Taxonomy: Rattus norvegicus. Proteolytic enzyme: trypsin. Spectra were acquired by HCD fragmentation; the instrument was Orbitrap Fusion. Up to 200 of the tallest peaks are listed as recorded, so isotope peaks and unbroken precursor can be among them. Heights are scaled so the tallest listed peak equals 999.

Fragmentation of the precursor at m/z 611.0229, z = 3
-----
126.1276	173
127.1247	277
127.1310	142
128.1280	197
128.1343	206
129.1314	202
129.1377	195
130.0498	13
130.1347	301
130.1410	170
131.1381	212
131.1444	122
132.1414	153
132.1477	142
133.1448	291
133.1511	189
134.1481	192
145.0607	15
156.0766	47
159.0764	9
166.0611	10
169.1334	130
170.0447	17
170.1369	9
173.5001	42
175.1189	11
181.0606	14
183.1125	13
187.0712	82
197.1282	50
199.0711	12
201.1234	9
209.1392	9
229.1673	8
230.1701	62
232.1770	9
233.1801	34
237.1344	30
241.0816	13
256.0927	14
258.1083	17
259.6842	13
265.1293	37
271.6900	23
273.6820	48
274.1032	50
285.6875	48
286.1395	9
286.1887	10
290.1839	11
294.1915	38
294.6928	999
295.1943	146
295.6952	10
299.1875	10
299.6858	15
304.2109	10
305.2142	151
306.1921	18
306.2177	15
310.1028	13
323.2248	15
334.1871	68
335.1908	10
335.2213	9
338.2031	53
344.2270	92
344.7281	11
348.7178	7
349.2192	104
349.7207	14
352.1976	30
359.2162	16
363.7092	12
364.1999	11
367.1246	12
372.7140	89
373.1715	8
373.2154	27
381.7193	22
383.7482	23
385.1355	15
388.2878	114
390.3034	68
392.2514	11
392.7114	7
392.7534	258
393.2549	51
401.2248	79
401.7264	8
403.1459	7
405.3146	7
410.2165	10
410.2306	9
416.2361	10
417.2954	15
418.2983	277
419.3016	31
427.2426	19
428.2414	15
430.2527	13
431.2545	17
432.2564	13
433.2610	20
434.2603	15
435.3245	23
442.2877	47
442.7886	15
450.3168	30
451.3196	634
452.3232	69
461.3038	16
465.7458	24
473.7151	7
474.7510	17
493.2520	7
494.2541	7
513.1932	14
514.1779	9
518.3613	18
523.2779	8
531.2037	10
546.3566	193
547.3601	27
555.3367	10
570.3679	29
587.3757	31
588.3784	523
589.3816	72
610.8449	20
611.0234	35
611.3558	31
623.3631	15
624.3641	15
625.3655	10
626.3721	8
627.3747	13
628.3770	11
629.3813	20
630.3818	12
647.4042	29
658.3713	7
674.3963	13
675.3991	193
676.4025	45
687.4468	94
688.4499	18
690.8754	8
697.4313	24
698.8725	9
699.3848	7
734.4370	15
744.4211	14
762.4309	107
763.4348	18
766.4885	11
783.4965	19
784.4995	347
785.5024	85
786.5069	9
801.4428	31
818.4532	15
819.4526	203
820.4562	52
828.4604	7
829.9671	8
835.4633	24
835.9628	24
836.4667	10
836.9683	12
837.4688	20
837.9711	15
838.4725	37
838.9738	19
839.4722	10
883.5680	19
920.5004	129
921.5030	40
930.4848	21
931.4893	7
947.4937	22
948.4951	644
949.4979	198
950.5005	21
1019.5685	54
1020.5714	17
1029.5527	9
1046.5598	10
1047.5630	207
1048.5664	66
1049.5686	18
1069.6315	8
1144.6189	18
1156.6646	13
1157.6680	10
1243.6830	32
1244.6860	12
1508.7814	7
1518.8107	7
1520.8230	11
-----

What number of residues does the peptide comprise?
Its length is 11 residues.

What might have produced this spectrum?
(tmtpro)-LQESGEVPVHK(tmtpro) (0.99)

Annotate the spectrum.
126.1276 is tag reporter; 127.1247 is tag reporter; 127.1310 is tag reporter; 128.1280 is tag reporter; 128.1343 is tag reporter; 129.1314 is tag reporter; 129.1377 is tag reporter; 130.1347 is tag reporter; 130.1410 is tag reporter; 131.1381 is tag reporter; 131.1444 is tag reporter; 132.1414 is tag reporter; 132.1477 is tag reporter; 133.1448 is tag reporter; 133.1511 is tag reporter; 134.1481 is tag reporter; 145.0607 is internal SG; 159.0764 is internal GE-28; 169.1334 is internal VP-28; 170.1369 is internal VP-28 M+1; 187.0712 is internal GE; 197.1282 is internal VP; 209.1392 is internal VH-28; 237.1344 is internal VH; 256.0927 is internal ESG-18; 258.1083 is internal QE; 274.1032 is internal ESG; 286.1395 is internal GEV; 294.6928 is y2(2+); 295.1943 is y2(2+) M+1; 295.6952 is y2(2+) M+2; 305.2142 is whole tag; 306.2177 is whole tag M+1; 334.1871 is internal PVH; 335.1908 is internal PVH M+1; 344.2270 is y3(2+); 344.7281 is y3(2+) M+1; 373.1715 is internal SGEV; 390.3034 is a1; 392.7534 is y4(2+); 393.2549 is y4(2+) M+1; 403.1459 is internal ESGE; 418.2983 is b1; 419.3016 is b1 M+1; 442.2877 is y5(2+); 442.7886 is y5(2+) M+1; 451.3196 is y1; 452.3232 is y1 M+1; 518.3613 is a2; 546.3566 is b2; 547.3601 is b2 M+1; 570.3679 is y2-18; 588.3784 is y2; 589.3816 is y2 M+1; 611.0234 is parent(3+); 611.3558 is parent(3+) M+1; 647.4042 is a3; 658.3713 is b3-17; 675.3991 is b3; 676.4025 is b3 M+1; 687.4468 is y3; 688.4499 is y3 M+1; 690.8754 is b10(2+); 698.8725 is y10-17(2+); 734.4370 is a4; 744.4211 is b4-18; 762.4309 is b4; 763.4348 is b4 M+1; 766.4885 is y4-18; 784.4995 is y4; 785.5024 is y4 M+1; 786.5069 is y4 M+2; 801.4428 is b5-18; 819.4526 is b5; 820.4562 is b5 M+1; 883.5680 is y5; 920.5004 is a6; 921.5030 is a6 M+1; 930.4848 is b6-18; 931.4893 is b6-18 M+1; 948.4951 is b6; 949.4979 is b6 M+1; 950.5005 is b6 M+2; 1019.5685 is a7; 1020.5714 is a7 M+1; 1029.5527 is b7-18; 1047.5630 is b7; 1048.5664 is b7 M+1; 1049.5686 is b7 M+2; 1069.6315 is y7; 1144.6189 is b8; 1156.6646 is y8; 1157.6680 is y8 M+1; 1243.6830 is b9; 1244.6860 is b9 M+1

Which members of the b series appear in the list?
b1, b2, b3, b4, b5, b6, b7, b8, b9 and b10.

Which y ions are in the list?
y1, y2, y3, y4, y5, y7 and y8.